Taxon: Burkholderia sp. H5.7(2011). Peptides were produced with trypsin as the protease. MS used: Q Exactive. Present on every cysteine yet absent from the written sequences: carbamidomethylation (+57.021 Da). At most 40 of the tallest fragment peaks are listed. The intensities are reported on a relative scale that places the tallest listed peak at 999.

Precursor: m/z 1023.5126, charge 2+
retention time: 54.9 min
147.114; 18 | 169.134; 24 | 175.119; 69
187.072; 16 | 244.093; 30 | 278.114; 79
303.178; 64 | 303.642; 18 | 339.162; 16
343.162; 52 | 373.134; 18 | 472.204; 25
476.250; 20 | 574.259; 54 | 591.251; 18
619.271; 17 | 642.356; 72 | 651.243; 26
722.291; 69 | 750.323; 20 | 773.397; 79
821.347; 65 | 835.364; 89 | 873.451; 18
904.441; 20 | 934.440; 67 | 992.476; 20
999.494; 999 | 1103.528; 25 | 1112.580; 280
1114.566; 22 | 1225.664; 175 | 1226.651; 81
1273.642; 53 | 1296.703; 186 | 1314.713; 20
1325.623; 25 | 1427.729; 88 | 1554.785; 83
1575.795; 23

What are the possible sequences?
VGGEEFMALLPEMPLEGAR (0.99)

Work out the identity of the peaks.
175.119 y1 +R
303.178 y3 +GA
642.356 y6 +PLE
773.397 y7 +M
999.494 y9 +PE
1112.580 y10 +L
1225.664 y11 +L
1296.703 y12 +A
1427.729 y13 +M
343.162 b4
472.204 b5 +E
619.271 b6 +F
821.347 b8 +MA
934.440 b9 +L
187.072 internal-GE
244.093 internal-GGE
373.134 internal-GGEE

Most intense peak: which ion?
m/z 999.494 is assigned as y9, that is, the last 9 residues (PEMPLEGAR), charge 1+.

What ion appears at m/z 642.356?
The ion y6 accounts for m/z 642.356: the last 6 residues (PLEGAR), charge 1+.